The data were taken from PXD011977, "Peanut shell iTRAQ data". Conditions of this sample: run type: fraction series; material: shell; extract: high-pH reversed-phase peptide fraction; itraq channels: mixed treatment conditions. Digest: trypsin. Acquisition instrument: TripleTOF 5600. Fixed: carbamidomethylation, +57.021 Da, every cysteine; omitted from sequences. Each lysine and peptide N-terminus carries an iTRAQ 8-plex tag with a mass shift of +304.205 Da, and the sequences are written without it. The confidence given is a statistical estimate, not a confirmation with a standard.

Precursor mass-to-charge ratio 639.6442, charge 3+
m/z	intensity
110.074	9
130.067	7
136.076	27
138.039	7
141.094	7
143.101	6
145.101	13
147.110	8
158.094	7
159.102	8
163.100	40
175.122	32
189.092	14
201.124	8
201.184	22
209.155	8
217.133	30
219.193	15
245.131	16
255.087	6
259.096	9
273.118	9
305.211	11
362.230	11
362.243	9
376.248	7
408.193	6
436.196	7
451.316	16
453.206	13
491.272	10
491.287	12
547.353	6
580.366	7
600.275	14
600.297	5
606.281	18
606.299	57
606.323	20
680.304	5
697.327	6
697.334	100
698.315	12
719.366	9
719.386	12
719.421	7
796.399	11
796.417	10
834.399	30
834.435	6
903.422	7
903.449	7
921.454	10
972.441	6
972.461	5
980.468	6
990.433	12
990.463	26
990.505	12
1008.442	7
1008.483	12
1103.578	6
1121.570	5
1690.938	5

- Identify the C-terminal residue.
  The residue is arginine (R).

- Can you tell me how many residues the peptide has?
  A total of 14 residues.

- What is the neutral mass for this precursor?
  1915.911 Da; that is (m/z − 1.00728) times 3.

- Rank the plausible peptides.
  GEDLDSSLVPFYDR
Conf.: firm, 99%

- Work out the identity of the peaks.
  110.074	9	?
130.067	7	?
136.076	27	immonium Y
138.039	7	?
141.094	7	?
143.101	6	?
145.101	13	?
147.110	8	?
158.094	7	y1-NH3
159.102	8	?
163.100	40	?
175.122	32	y1
189.092	14	?
201.124	8	?
201.184	22	?
209.155	8	?
217.133	30	?
219.193	15	?
245.131	16	?
255.087	6	?
259.096	9	?
273.118	9	y2-NH3
305.211	11	intact tag
362.230	11	b1
362.243	9	?
376.248	7	?
408.193	6	internal PFY
436.196	7	?
451.316	16	?
453.206	13	y3
491.272	10	b2
491.287	12	?
547.353	6	?
580.366	7	?
600.275	14	y4
600.297	5	?
606.281	18	?
606.299	57	b3
606.323	20	?
680.304	5	y5-NH3
697.327	6	y5
697.334	100	?
698.315	12	?
719.366	9	?
719.386	12	b4
719.421	7	?
796.399	11	y6
796.417	10	?
834.399	30	b5
834.435	6	?
903.422	7	?
903.449	7	b6-H2O
921.454	10	b6
972.441	6	?
972.461	5	?
980.468	6	?
990.433	12	?
990.463	26	b7-H2O
990.505	12	?
1008.442	7	?
1008.483	12	b7
1103.578	6	?
1121.570	5	b8
1690.938	5	?

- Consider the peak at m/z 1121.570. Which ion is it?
  m/z 1121.570 = b8; the first 8 residues (GEDLDSSL), charge 1+.